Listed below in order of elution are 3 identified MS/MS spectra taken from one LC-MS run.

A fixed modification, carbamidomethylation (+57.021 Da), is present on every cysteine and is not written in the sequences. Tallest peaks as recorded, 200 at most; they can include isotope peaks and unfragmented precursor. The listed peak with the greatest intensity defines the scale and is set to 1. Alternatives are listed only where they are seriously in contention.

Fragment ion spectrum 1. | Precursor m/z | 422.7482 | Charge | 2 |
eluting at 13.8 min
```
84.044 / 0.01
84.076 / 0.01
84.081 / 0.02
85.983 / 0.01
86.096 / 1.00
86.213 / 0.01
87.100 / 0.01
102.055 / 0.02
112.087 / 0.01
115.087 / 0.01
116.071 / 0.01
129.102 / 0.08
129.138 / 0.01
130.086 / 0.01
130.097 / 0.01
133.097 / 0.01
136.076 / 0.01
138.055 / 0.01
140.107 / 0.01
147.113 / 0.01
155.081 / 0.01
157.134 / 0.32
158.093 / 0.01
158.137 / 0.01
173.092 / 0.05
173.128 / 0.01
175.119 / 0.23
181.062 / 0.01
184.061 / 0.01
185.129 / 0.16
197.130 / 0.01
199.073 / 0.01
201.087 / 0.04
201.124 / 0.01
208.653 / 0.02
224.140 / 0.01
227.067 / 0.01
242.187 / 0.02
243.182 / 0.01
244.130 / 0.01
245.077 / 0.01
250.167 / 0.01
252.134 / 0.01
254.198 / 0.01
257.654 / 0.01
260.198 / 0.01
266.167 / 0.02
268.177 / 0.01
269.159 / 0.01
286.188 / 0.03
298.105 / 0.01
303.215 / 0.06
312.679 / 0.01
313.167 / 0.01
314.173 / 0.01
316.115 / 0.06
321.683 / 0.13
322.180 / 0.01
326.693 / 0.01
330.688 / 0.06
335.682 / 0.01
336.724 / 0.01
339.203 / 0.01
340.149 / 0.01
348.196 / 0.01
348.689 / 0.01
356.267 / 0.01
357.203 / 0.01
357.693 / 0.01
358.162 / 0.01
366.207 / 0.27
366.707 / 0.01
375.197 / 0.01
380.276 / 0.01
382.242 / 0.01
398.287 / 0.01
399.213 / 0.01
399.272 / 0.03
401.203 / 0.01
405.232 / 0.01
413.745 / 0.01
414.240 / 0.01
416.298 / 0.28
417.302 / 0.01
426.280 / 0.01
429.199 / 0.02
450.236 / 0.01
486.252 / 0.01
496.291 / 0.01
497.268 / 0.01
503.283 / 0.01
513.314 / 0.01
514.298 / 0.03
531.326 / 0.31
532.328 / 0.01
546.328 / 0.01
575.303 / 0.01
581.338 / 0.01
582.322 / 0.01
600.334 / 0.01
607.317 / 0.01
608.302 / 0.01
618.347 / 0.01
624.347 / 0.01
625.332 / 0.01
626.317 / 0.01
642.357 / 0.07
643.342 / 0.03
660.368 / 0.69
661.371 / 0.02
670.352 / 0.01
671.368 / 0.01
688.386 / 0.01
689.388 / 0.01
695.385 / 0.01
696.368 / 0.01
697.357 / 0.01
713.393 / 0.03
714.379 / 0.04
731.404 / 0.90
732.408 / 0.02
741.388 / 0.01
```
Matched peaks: 84.044: immonium E-H2O, 84.081: immonium K-NH3, 86.096: immonium L/I, 87.100: immonium L/I M+1, 102.055: immonium E, 112.087: immonium R-NH3, 157.134: a(2), 158.093: y(1)-NH3, 158.137: a(2) M+1, 173.092: int. AE-CO, 175.119: y(1), 185.129: b(2), 201.087: int. AE, 227.067: int. ED-H2O, 242.187: int. LK, 245.077: int. ED, 257.654: y(4)-NH3++, 266.167: y(4)++, 286.188: y(2)-NH3, 298.105: int. AED-H2O, 303.215: y(2), 314.173: b(3), 316.115: int. AED, 321.683: y(5)-H2O++, 330.688: y(5)++, 340.149: int. EDL-H2O, 357.203: y(6)-H2O++, 357.693: y(6)-NH3++, 358.162: int. EDL, 366.207: y(6)++, 366.707: y(6)++ M+1, 398.287: y(3)-H2O, 399.272: y(3)-NH3, 401.203: a(4), 413.745: precursor-H2O++, 414.240: precursor-NH3++, 416.298: y(3), 417.302: y(3) M+1, 429.199: b(4), 513.314: y(4)-H2O, 514.298: y(4)-NH3, 531.326: y(4), 532.328: y(4) M+1, 642.357: y(5)-H2O, 643.342: y(5)-NH3, 660.368: y(5), 661.371: y(5) M+1, 713.393: y(6)-H2O, 714.379: y(6)-NH3, 731.404: y(6), 732.408: y(6) M+1
Potential peptides:
  IAEDLKR: confident
Formula: C36H65N11O12; Explained intensity: 94%; Order not fixed by the main ion series: none

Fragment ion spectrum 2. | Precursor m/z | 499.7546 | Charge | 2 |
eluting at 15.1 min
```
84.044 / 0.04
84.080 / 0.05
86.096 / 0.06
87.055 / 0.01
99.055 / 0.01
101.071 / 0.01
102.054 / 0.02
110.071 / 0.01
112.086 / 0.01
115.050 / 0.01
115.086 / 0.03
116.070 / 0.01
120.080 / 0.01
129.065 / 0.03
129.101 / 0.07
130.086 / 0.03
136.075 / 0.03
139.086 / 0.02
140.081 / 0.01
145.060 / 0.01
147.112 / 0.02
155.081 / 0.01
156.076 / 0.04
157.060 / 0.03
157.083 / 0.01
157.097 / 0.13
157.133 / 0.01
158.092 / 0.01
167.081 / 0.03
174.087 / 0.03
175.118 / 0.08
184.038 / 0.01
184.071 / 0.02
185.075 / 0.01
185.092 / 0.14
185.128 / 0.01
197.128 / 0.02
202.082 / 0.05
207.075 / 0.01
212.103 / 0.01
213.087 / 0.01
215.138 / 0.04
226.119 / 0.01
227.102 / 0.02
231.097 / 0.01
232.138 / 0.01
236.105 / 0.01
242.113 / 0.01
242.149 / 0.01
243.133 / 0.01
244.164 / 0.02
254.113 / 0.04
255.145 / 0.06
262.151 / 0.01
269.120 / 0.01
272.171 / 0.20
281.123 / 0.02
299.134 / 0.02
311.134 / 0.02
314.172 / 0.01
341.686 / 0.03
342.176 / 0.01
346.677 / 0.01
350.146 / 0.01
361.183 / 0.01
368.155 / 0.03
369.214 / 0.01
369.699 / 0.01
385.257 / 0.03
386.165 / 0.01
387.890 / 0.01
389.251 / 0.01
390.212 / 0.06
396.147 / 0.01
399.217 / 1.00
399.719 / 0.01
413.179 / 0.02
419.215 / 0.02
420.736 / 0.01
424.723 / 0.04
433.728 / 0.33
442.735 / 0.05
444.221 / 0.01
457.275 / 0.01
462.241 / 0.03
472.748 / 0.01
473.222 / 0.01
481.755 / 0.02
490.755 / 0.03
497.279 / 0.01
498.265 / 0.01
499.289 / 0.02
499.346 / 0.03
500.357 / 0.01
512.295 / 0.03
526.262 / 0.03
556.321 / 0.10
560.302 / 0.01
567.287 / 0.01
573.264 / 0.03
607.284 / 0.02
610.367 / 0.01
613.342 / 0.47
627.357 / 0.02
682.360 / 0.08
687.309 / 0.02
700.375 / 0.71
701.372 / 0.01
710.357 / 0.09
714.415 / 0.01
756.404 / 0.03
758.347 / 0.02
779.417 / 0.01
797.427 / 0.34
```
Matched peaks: 86.096: immonium L/I, 87.055: a(2), 112.086: immonium R-NH3, 115.050: b(2), 145.060: int. GS, 157.097: int. SP-CO, 158.092: y(1)-NH3, 167.081: int. SP-H2O, 174.087: a(3), 175.118: y(1), 184.071: b(3)-H2O, 185.092: int. SP, 202.082: b(3), 242.113: int. GSP, 255.145: y(2)-NH3, 272.171: y(2), 281.123: b(4)-H2O, 299.134: b(4), 341.686: y(7)-H2O++, 342.176: y(7)-NH3++, 368.155: b(5)-H2O, 385.257: y(3), 386.165: b(5), 390.212: y(8)-H2O++, 399.217: y(8)++, 399.719: y(8)++ M+1, 413.179: int. PSGGN, 433.728: y(9)-H2O++, 442.735: y(9)++, 462.241: y(10)-H2O++, 490.755: precursor-H2O++, 526.262: int. PSGGNI, 556.321: y(5), 613.342: y(6), 682.360: y(7)-H2O, 700.375: y(7), 701.372: y(7) M+1, 779.417: y(8)-H2O, 797.427: y(8)
Potential peptides:
  GGSPSGGNIPR: confident
Formula: C40H67N15O15; Explained intensity: 76%; Order not fixed by the main ion series: G7-N8

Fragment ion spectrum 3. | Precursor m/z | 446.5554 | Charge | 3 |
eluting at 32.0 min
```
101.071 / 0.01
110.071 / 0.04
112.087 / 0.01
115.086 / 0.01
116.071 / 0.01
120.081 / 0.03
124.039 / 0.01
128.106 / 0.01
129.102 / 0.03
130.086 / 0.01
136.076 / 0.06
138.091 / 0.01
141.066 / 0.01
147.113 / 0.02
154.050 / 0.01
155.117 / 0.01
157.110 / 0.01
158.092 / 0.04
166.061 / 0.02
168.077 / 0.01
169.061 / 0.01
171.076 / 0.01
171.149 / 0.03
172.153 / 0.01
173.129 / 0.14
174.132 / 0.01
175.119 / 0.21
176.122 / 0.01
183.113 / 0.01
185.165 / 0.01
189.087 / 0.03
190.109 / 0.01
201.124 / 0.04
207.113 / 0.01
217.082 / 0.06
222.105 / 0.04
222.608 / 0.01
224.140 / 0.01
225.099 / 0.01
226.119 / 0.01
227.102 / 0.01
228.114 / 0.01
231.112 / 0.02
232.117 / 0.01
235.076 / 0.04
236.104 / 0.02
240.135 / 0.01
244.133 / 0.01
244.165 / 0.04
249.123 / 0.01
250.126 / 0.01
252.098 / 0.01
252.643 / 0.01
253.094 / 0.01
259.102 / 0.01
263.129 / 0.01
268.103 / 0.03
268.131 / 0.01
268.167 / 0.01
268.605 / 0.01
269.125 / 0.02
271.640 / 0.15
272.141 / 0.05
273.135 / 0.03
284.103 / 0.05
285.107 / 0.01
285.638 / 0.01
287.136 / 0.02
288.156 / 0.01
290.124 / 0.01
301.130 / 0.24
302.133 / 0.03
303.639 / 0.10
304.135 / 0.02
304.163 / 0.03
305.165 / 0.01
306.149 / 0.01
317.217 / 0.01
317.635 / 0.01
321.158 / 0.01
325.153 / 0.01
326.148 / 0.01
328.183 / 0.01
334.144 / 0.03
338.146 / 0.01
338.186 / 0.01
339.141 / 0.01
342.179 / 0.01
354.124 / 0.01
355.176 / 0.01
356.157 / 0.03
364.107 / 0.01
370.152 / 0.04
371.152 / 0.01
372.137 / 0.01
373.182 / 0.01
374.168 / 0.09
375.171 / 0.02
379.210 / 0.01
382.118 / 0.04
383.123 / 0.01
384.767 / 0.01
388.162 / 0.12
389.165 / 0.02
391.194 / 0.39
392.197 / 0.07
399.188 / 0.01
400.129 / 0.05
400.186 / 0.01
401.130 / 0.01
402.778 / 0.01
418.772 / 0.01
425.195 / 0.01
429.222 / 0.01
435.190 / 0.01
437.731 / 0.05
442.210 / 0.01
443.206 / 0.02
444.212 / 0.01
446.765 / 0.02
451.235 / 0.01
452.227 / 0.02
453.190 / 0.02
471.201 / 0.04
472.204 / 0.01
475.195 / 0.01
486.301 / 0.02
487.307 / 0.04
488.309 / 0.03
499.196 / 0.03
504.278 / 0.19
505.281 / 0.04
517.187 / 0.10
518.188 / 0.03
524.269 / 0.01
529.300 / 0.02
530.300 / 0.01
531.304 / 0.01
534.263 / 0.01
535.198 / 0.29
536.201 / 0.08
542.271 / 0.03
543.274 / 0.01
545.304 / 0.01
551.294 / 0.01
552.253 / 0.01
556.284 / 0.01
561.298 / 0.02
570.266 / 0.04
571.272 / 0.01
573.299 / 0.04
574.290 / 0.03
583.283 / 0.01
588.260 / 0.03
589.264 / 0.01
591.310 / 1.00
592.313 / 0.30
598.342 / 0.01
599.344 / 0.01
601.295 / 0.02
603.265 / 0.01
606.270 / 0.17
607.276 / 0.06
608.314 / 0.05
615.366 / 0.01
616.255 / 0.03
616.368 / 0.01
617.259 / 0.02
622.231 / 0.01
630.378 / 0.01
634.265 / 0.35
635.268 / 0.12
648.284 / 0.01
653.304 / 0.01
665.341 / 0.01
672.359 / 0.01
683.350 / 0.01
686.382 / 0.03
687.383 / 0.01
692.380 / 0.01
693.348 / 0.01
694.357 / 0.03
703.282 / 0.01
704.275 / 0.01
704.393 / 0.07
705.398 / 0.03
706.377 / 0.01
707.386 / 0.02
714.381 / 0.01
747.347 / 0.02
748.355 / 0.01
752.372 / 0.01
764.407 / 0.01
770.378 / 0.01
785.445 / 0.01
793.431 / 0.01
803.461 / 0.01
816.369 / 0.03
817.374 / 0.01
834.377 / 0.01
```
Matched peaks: 110.071: immonium H, 112.087: immonium R-NH3, 136.076: immonium Y, 157.110: y(1)-H2O, 158.092: y(1)-NH3, 173.129: int. LS-CO, 174.132: int. LS-CO M+1, 175.119: y(1), 176.122: y(1) M+1, 183.113: int. LS-H2O, 189.087: int. SE-CO, 201.124: int. LS, 217.082: int. SE, 225.099: int. HS, 235.076: int. SM[Oxidation], 252.643: y(4)++, 268.103: b(4)++, 268.605: b(4)++ M+1, 273.135: a(2), 287.136: y(2)-NH3, 288.156: int. SIS, 301.130: b(2), 302.133: b(2) M+1, 304.163: y(2), 305.165: y(2) M+1, 317.635: b(5)++, 334.144: int. SM[Oxidation]V, 354.124: int. HSM[Oxidation]-H2O, 370.152: b(3)-H2O, 371.152: b(3)-H2O M+1, 372.137: int. HSM[Oxidation], 373.182: y(3)-H2O, 374.168: y(3)-NH3, 375.171: y(3)-NH3 M+1, 388.162: b(3), 389.165: b(3) M+1, 391.194: y(3), 392.197: y(3) M+1, 471.201: b(4)-CH4SO, 472.204: b(4)-CH4SO M+1, 504.278: y(4), 505.281: y(4) M+1, 517.187: b(4)-H2O, 518.188: b(4)-H2O M+1, 535.198: b(4), 536.201: b(4) M+1, 570.266: b(5)-CH4SO, 571.272: b(5)-CH4SO M+1, 573.299: y(5)-H2O, 591.310: y(5), 592.313: y(5) M+1, 606.270: a(5), 607.276: a(5) M+1, 616.255: b(5)-H2O, 617.259: b(5)-H2O M+1, 634.265: b(5), 635.268: b(5) M+1, 683.350: b(6)-CH4SO, 686.382: y(6)-H2O, 687.383: y(6)-H2O M+1, 704.393: y(6), 705.398: y(6) M+1, 747.347: b(6), 748.355: b(6) M+1, 785.445: y(7)-H2O, 803.461: y(7), 816.369: b(7)-H2O, 817.374: b(7)-H2O M+1, 834.377: b(7)
Potential peptides:
  YHSM[Oxidation]VLSISER: confident
Formula: C57H92N16O19S; Explained intensity: 72%; Protein's organism: Pisum sativum; Order not fixed by the main ion series: Y1-H2

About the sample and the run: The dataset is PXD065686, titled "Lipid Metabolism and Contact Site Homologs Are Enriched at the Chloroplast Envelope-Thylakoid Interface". Organism(s): Lathyrus oleraceus. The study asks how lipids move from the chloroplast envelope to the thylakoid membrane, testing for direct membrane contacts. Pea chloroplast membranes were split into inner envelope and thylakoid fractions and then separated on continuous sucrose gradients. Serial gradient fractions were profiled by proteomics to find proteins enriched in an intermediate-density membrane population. Protease: trypsin. The spectra were recorded on Orbitrap Eclipse.